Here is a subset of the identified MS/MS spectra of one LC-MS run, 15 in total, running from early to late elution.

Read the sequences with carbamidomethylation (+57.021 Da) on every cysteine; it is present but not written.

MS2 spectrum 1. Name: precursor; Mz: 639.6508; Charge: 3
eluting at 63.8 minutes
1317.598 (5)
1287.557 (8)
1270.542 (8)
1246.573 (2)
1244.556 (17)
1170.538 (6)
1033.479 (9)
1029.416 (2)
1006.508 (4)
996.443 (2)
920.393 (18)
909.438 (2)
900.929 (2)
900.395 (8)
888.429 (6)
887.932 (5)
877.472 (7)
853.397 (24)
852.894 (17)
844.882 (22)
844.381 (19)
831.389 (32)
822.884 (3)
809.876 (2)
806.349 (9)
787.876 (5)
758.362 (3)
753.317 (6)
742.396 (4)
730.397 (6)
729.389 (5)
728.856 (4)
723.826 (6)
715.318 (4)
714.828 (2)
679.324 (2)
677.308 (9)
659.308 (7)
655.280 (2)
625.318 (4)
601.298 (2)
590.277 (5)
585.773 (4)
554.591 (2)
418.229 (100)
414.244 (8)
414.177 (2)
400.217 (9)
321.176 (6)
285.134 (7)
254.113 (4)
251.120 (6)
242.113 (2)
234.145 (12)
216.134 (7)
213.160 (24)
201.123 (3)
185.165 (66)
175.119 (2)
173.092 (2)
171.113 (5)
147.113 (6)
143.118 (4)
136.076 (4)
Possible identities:
* (carb)-VLSKEFHLNESGDPSSK [0.99]
Ion assignments: y4 418.229, y15^2 831.389, y9 920.393, y2 234.145, y10 1033.479, y4-18 400.217, y8 806.349, y7 677.308, y12^2 659.308, y2-18 216.134, FH internal 285.134, y11 1170.538, y1 147.113, y16^2+i 888.429, y13^2 723.826, y3 321.176, y6 590.277, y16^2 887.932, y12 1317.598, b6-18 729.389, y14^2 787.876, y13-17^2 715.318, y11^2 585.773, LS internal 201.123, y15-17^2 822.884, EFH internal 414.177, y13-18^2 714.828

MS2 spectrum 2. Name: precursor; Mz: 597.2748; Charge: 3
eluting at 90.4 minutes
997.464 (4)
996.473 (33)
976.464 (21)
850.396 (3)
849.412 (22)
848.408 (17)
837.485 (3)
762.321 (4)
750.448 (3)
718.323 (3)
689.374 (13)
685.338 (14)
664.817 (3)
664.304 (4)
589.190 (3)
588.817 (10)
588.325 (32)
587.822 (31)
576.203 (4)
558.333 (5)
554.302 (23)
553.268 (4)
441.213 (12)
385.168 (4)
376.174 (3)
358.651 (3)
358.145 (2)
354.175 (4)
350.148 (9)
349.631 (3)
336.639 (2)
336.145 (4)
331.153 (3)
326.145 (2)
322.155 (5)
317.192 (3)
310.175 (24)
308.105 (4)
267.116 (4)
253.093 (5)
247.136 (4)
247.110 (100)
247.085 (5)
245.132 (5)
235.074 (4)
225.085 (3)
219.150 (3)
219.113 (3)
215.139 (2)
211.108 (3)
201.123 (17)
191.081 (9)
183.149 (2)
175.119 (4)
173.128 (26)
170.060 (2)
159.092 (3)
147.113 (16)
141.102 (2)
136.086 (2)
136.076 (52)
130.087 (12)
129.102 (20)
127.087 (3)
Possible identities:
* (carb)-M(ox)SGKHDVGAYMLMYK [0.99]
Ion assignments: immonium Y 136.076, y2 310.175, y4 554.302, y8 976.464, y1-18 129.102, y6 848.408, y1 147.113, y5 685.338, y3 441.213, y1-17 130.087, y11^2 664.304, b6-17^2 349.631, MLM internal 376.174, b6^2 358.145

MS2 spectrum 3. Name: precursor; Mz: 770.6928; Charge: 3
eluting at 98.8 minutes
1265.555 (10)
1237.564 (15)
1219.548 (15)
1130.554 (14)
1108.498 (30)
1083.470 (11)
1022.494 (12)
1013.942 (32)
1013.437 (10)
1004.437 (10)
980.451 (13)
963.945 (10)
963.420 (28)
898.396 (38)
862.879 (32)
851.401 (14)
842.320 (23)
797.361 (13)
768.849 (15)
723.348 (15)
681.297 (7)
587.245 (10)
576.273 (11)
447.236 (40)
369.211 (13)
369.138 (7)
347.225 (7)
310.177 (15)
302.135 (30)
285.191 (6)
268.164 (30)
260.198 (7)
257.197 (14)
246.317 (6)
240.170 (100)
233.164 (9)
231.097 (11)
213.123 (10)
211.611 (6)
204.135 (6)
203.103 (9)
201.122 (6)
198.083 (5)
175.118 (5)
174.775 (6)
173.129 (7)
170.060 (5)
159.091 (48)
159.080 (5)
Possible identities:
* (carb)-KLTEAMGGGWQQEQFEHYK [0.99]
Ion assignments: immonium W 159.091, y3 447.236, y15^2 898.396, y14^2 862.879, b2-17 268.164, y8 1108.498, TEA internal 302.135, y7-17 963.420, y9-17 1219.548, y5 723.348, y2 310.177, y12^2 768.849, a2 257.197, y6 851.401, y13^2 797.361, y7 980.451, b3-17 369.211, y4 576.273, TE internal 231.097, y17-18^2 1004.437, y17^2 1013.437, TE-28 internal 203.103, b2 285.191

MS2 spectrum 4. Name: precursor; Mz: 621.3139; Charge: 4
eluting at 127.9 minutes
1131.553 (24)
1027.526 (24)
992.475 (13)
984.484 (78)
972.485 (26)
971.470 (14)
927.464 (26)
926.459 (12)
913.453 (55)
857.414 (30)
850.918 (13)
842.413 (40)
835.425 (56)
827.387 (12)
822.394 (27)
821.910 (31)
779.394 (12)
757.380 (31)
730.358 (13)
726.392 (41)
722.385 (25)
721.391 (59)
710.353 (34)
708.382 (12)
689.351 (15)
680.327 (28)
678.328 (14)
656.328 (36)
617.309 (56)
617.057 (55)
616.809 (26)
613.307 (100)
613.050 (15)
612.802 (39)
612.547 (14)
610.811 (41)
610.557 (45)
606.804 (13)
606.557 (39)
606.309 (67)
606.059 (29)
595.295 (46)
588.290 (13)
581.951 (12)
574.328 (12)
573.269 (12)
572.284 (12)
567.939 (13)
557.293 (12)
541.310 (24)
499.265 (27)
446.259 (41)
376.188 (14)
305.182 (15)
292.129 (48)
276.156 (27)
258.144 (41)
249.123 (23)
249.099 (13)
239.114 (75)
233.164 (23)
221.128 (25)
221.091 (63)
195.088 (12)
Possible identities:
* HTFLNIAEHFEK(carb)HNFQGIEK [0.99]
Ion assignments: b5 613.307, b2 239.114, y6 721.391, y7 835.425, prec-17^4+i 617.309, prec-17^4 617.057, b5-18 595.295, y2-18 258.144, y4 446.259, b6 726.392, y11^2 710.353, b4 499.265, y2 276.156, y8 972.485, prec-18^4 616.809, y16^2 992.475, b6-18 708.382, y5 574.328, b8 926.459, y5-17 557.293

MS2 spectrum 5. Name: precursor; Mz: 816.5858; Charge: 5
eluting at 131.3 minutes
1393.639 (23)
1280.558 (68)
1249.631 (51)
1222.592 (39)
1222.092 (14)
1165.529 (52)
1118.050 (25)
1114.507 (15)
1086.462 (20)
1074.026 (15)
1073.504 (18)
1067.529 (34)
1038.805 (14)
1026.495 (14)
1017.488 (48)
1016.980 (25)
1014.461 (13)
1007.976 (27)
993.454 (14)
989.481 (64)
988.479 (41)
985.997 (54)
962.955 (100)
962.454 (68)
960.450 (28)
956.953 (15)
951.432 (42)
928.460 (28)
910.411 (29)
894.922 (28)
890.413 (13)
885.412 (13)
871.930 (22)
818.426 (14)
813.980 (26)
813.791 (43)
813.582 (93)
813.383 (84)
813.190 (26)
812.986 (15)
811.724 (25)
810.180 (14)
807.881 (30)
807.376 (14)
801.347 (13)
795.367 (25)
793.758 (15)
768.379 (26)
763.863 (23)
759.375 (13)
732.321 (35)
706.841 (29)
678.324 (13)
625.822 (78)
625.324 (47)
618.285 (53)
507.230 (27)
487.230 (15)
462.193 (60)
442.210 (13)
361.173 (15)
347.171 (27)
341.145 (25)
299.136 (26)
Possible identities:
* QQTFPHYEASSATTSPFFKPPAQHLN(deam)GSAAFNGVDDGR [0.90]
Ion assignments: y19^2+i 962.955, prec-17^5+2i 813.582, prec-17^5+i 813.383, y13 1280.558, y19^2 962.454, y4 462.193, y6 618.285, y12 1165.529, y20-18^2 1017.488, y23^2+i 1222.592, y7 732.321, b30^3 1067.529, b8-18^2 507.230, y3 347.171, prec-17^5 813.190, b20-18^2 1118.050, b3-17 341.145, y14 1393.639, b6-18^2 361.173, b4-18 487.230, prec-18^5 812.986, y23^2 1222.092, y20^2 1026.495, b18^2 1014.461

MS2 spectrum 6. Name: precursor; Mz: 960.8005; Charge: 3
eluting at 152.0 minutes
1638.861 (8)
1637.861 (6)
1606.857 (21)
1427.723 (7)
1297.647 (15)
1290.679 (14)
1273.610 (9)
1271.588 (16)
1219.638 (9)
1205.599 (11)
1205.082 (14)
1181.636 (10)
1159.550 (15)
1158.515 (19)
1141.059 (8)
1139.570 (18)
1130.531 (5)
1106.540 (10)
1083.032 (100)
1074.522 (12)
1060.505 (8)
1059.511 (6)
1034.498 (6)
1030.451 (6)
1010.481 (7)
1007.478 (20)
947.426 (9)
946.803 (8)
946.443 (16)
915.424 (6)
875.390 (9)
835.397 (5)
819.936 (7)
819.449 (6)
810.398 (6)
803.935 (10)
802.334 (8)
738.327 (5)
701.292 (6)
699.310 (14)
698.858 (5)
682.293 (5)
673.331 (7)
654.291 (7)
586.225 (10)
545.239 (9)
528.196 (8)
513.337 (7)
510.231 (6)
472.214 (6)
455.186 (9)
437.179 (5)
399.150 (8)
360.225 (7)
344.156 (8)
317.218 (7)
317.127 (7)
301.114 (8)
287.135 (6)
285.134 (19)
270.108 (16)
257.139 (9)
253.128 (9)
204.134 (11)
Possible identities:
* (carb)-KDGQMLPGEDEPLHALVTANTMENVK [0.99]
Ion assignments: y20^2 1083.032, y9 1007.478, y21^2 1139.570, b2-17 270.108, y24^2 1297.647, y12 1290.679, b6-17 699.310, y22^2 1205.082, y20-17^2 1074.522, y10 1106.540, b5-17 586.225, y11 1219.638, b4-17 455.186, PGED internal 399.150, y15+i 1638.861, PGEDE internal 528.196, DGQ internal 301.114, b3 344.156, GQM internal 317.127, y13 1427.723, y3 360.225, b4 472.214, y15^2 819.449, y15 1637.861, y19^2 1034.498, b2 287.135, y7 835.397
Probably co-isolated: HFAESETLDQLPLTNPEHFGTPVIGK/3 at m/z 959.82, with y2 204.134, b2 285.134, y3 317.218, y5 513.337, b6 701.292, b7 802.334, b8 915.424, b9 1030.451, y11 1181.636, b11 1271.588, y15 1606.857

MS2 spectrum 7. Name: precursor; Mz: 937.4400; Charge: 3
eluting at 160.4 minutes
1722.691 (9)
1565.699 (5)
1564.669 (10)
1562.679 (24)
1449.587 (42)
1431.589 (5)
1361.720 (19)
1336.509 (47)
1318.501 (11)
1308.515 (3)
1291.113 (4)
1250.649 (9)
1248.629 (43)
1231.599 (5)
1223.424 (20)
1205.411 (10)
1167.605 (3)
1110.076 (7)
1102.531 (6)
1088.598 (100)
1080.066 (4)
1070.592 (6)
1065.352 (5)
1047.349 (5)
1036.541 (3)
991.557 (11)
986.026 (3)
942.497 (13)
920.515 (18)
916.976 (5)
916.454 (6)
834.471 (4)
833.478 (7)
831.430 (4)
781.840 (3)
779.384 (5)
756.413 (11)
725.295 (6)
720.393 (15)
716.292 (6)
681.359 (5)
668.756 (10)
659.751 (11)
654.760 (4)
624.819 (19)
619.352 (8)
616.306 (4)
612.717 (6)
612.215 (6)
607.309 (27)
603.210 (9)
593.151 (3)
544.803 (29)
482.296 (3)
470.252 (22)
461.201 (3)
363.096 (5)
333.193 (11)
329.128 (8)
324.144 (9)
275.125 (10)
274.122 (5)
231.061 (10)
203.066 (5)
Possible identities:
* DDSCDFTSHGTLIICPASLIHHWK [0.99]
Ion assignments: y9 1088.598, b12 1336.509, y10 1248.629, b13 1449.587, y9^2 544.803, y4 607.309, b14 1562.679, y3 470.252, b11 1223.424, y11 1361.720, y10^2 624.819, y7 920.515, y5 720.393, y2 333.193, y8 991.557, b12-18 1318.501, b12-18^2 659.751, HH internal 275.125, b12^2 668.756, b11-18 1205.411, b2 231.061, HW internal 324.144, b15 1722.691, b11-18^2 603.210, PASLIH internal 619.352, CPA internal 329.128, y6 833.478, y9-18 1070.592, b11^2+i 612.717, b13-18^2 716.292, b13^2 725.295, b11^2 612.215, b9 1065.352, y11^2 681.359, IC internal 274.122, b9-18 1047.349, a2 203.066, DSC internal 363.096, y10-17 1231.599, b13-18 1431.589, y10-17^2 616.306, b5 593.151, b14^2 781.840, HHW internal 461.201, a12 1308.515, PASLI internal 482.296

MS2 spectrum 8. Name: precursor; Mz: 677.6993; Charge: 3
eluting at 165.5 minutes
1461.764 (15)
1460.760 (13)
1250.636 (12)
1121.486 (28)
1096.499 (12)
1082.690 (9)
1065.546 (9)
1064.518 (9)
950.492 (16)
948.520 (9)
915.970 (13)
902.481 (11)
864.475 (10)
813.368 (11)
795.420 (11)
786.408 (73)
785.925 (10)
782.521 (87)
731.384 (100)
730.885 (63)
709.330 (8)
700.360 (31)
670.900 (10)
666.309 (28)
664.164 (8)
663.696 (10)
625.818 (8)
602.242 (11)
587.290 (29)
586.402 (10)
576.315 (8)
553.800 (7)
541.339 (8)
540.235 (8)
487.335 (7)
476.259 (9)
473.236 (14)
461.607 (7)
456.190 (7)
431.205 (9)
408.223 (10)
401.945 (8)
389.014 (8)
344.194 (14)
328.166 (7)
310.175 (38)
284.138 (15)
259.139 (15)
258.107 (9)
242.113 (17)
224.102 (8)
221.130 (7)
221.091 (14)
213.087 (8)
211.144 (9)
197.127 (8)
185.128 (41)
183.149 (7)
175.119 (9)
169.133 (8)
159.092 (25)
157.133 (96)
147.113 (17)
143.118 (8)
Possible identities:
* (carb)-ALSKQPLWNHLLNYYK [0.98]
Ion assignments: y11^2+i 731.384, y12-17^2 786.408, y11^2 730.885, y2 310.175, y5 700.360, y4 587.290, immonium W 159.092, y1 147.113, y7 950.492, y11+i 1461.764, SKQ internal 344.194, y3 473.236, y11 1460.760, y9 1250.636, y14^2 902.481, y9^2 625.818

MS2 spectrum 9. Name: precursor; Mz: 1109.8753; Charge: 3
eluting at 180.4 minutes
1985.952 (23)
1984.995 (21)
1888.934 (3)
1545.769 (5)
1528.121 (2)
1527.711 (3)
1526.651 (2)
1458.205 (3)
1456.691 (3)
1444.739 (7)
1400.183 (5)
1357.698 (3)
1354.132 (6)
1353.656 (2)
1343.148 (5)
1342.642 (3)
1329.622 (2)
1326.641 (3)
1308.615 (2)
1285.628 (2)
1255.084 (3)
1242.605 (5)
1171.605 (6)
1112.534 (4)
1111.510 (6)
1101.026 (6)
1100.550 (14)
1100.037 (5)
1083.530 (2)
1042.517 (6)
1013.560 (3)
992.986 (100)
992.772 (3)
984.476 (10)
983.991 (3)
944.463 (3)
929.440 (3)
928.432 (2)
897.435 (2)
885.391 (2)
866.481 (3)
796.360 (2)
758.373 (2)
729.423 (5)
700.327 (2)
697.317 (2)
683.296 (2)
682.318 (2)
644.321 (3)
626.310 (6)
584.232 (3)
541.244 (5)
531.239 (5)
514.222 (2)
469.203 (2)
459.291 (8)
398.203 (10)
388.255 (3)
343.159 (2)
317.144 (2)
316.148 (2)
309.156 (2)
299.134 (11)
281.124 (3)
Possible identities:
* NTTVDLNSGNIDVPPNMTSWASFHNGVAAGLK [0.99]
Ion assignments: y19^2 992.986, y19 1984.995, b3-18 299.134, b4-18 398.203, y19-17^2 984.476, y5 459.291, y14 1444.739, y12 1171.605, y20^2 1042.517, b6-18 626.310, y8 729.423, y15 1545.769, b5 531.239, PPNMT internal 541.244, y21^2 1100.037, y26^2+i 1343.148, b11-17 1112.534, y4 388.255, y13 1357.698, y18^2 944.463, y28^2 1456.691, y9 866.481, y10 1013.560, y26^2 1342.642, b6 644.321, y19-18^2 983.991, b13-17 1326.641, PPN internal 309.156, y25^2 1285.628, b3 317.144, b5-17 514.222, DLN internal 343.159, b7 758.373, b9-17 885.391, TVD internal 316.148

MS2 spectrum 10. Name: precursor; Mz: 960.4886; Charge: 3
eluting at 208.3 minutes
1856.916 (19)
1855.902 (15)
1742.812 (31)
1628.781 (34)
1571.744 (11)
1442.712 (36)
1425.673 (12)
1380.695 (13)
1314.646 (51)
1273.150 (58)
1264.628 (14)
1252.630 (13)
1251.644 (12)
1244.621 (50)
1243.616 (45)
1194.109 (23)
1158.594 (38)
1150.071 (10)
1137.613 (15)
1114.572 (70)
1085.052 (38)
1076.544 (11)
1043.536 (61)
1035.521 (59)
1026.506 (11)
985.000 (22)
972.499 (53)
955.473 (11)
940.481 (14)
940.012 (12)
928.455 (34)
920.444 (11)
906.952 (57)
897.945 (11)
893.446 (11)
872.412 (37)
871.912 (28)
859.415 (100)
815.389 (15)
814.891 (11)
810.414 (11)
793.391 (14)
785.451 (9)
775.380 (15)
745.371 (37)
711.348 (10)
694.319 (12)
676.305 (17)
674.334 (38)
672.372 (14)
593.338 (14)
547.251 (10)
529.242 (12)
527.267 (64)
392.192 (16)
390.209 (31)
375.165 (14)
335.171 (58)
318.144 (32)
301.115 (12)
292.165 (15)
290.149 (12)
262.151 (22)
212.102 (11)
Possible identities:
* (carb)-YKGTAFVTLLNGEQAEAAINAFHQSR [0.99]
Ion assignments: y7 859.415, y10 1114.572, y4 527.267, y9 1043.536, y19^2 1035.521, y24^2 1273.150, b2 335.171, y8 972.499, y12 1314.646, y23^2 1244.621, y11 1243.616, y21^2 1158.594, y5 674.334, y20^2 1085.052, y6 745.371, y16^2+i 872.412, y13 1442.712, y17^2 928.455, y15 1628.781, b2-17 318.144, y3 390.209, y16 1742.812, y16^2 871.912, y22^2 1194.109, y18^2 985.000, y2 262.151, y17+i 1856.916, b3 392.192, y17 1855.902, y15^2+i 815.389, b3-17 375.165, b7-17 793.391, y24-17^2 1264.628, NGE internal 301.115, y13-17 1425.673, b6-17 694.319, b7 810.414, y20-17^2 1076.544, y14 1571.744, y9-17 1026.506, y15^2 814.891, y8-17 955.473, b8-18 893.446, b5-17 547.251, b6 711.348, y21-17^2 1150.071

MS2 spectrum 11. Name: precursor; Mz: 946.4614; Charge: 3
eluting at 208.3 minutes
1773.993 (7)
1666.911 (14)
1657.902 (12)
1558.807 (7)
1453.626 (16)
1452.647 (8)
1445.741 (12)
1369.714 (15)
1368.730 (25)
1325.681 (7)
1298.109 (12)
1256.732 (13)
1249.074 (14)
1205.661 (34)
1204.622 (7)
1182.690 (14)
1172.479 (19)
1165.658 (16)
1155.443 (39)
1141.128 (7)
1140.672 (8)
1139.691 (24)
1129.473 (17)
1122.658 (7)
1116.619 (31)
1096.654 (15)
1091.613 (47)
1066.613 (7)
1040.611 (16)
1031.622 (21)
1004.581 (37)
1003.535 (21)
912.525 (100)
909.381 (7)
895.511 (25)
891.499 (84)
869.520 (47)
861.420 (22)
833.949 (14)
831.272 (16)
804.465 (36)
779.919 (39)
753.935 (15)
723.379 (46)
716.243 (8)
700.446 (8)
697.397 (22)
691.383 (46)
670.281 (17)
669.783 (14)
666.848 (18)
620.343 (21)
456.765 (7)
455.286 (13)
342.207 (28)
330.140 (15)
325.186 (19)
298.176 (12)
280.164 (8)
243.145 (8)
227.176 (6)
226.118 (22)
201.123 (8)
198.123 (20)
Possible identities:
* (carb)-KAVDMTCHGEPSLYNSLSIAMQTLK [0.90]
Ion assignments: y8 891.499, y10 1091.613, y6 691.383, b10-17 1155.443, y9 1004.581, y7 804.465, y11 1205.661, y12 1368.730, b2-17 226.118, y5 620.343, b3-17 325.186, b10 1172.479, b12-17^2 670.281, b12-18^2 669.783, PSL internal 298.176, y23^2 1298.109, b2 243.145, PSL-18 internal 280.164

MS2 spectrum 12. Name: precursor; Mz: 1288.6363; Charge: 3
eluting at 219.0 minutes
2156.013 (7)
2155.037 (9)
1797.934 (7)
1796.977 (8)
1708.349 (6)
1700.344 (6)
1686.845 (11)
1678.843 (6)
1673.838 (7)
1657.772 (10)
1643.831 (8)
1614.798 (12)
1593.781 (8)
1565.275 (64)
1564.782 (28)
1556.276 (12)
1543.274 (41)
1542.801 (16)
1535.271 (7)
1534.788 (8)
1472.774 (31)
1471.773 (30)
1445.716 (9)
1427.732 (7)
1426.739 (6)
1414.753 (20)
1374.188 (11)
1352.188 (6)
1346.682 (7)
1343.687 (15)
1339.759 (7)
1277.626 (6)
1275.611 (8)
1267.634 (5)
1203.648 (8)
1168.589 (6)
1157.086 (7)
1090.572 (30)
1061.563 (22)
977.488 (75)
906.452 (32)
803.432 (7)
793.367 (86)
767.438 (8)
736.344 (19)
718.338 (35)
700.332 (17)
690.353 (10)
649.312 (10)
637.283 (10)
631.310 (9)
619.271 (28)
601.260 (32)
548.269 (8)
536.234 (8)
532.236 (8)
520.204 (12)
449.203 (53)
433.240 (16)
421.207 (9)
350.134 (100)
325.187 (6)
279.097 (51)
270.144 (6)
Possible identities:
* DYAVSTVPVADGLHLK(carb)SFCSMAGPNLIAIGSSESAQK [0.99]
Ion assignments: b3 350.134, y8 793.367, y10 977.488, b30^2+i 1565.275, b4 449.203, b2 279.097, b7-18 718.338, y9 906.452, y15+i 1472.774, y15 1471.773, y11 1090.572, b6-18 619.271, b30^2 1564.782, y14 1414.753, b7 736.344, y16 1542.801, y4 433.240, b30-17^2 1556.276, y6 649.312, b6 637.283, a4 421.207, y6-18 631.310, y12 1203.648, b5 536.234, y17 1673.838, PNL internal 325.187, y33^2 1708.349

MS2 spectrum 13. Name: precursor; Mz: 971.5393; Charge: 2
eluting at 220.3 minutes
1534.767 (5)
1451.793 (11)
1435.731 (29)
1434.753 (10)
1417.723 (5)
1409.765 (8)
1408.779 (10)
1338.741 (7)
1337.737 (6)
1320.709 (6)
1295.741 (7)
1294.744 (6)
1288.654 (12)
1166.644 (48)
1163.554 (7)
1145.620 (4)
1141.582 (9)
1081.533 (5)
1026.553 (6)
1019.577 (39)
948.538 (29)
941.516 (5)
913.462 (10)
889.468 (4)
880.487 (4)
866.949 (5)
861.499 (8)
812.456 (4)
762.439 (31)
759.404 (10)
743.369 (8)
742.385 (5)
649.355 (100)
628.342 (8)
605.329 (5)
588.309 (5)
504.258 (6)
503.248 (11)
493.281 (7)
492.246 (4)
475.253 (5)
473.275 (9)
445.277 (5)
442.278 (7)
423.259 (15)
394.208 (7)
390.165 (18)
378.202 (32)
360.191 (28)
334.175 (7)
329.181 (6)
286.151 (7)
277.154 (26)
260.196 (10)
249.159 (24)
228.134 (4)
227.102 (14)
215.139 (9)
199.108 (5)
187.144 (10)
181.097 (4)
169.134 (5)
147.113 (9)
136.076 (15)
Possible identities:
* LYTINK(carb)FASVLPEYLK [0.99]
Ion assignments: y5 649.355, y10 1166.644, y9 1019.577, b3 378.202, y6 762.439, y8 948.538, b3-18 360.191, b2 277.154, a2 249.159, PEY internal 390.165, immonium Y 136.076, y3 423.259, PE internal 227.102, y12 1451.793, LPEY internal 503.248, y12-17 1434.753, b6-17 759.404, y2 260.196, TI-28 internal 187.144, b4-18 473.275, y1 147.113, TI internal 215.139, y7 861.499, y11+i 1338.741, NK(carb) internal 286.151, y11 1337.737, TIN internal 329.181, y11-17 1320.709, NK(carb)FA internal 504.258, b5 605.329, PE-28 internal 199.108, YTIN internal 492.246, IN internal 228.134

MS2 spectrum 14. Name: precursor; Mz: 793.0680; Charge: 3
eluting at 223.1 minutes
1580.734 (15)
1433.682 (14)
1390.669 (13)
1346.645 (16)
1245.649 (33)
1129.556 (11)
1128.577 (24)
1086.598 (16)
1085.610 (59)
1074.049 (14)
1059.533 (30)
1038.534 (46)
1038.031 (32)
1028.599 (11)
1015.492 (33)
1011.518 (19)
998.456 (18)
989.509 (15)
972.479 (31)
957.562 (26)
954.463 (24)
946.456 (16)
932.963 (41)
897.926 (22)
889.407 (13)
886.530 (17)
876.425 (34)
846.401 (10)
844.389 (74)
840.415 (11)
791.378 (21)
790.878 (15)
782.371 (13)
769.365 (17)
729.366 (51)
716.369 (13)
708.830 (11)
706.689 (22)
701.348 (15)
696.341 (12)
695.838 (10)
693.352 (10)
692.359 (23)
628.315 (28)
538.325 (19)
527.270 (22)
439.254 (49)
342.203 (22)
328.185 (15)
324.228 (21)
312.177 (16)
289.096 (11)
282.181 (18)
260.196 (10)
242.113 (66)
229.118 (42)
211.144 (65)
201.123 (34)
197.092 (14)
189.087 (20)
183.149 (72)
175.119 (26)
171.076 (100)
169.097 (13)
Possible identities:
* STAPLLDVFSSMLK(carb)DTTSQHR [0.99]
Ion assignments: b2-18 171.076, y7 844.389, PL-28 internal 183.149, b3-18 242.113, PL internal 211.144, y6 729.366, PLLD internal 439.254, LD internal 229.118, LD-28 internal 201.123, y8 1015.492, y18^2 1059.533, y5 628.315, y1 175.119, y9 1128.577, y16^2 954.463, y15^2 897.926, y4 527.270, LLD internal 342.203, y18^3 706.689, y13^2+i 791.378, PLL internal 324.228, b2 189.087, PLLDV internal 538.325, APL internal 282.181, y8-17 998.456, y2 312.177, y11 1346.645, y13^2 790.878, y13 1580.734, LDV internal 328.185, y12 1433.682, AP internal 169.097, y13-17^2 782.371, y15-17^2 889.407, y14^2 840.415, y12-17^2 708.830

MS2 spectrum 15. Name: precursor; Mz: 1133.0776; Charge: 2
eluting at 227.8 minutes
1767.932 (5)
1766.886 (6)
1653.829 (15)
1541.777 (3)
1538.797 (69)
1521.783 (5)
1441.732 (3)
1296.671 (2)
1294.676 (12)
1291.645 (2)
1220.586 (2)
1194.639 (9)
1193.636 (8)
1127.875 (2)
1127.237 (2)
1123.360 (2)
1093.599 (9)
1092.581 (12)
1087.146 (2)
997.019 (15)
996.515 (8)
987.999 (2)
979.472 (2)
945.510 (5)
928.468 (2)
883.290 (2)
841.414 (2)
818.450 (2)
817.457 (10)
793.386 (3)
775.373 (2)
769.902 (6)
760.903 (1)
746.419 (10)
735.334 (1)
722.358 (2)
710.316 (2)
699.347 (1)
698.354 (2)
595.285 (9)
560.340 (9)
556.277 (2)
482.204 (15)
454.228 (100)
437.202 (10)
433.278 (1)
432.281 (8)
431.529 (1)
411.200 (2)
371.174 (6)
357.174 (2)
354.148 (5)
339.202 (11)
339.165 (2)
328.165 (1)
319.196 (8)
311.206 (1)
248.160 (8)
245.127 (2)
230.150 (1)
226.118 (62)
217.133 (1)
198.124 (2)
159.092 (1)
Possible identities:
* CIPQLDPFTTFQAWQLATK [0.99]
Ion assignments: PQLD internal 454.228, y13 1538.797, PQ internal 226.118, y17^2+i 997.019, y14 1653.829, b4-17 482.204, y9 1092.581, y11 1294.676, IPQ internal 339.202, y6 746.419, y7 817.457, y10+i 1194.639, b5-17 595.285, y5 560.340, y2 248.160, y17^2 996.515, y3 319.196, y4 432.281, y10 1193.636, b3 371.174, y13^2 769.902, y13-17 1521.783, y8 945.510, y12 1441.732, b6-17 710.316, QLD internal 357.174, PQ-28 internal 198.124, y17-17^2 987.999, PQLDPF internal 698.354, PF internal 245.127, y13-18^2 760.903, PF-28 internal 217.133, y2-18 230.150, immonium W 159.092

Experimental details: Sample: Homo sapiens. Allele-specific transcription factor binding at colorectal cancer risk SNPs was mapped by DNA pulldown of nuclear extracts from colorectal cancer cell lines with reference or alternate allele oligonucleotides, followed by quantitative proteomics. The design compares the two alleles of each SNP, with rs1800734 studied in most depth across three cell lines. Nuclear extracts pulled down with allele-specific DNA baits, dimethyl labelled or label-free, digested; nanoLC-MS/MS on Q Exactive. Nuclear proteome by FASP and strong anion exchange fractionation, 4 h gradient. Sample details: strain: LoVo. The protease here was trypsin. Fragmentation: HCD.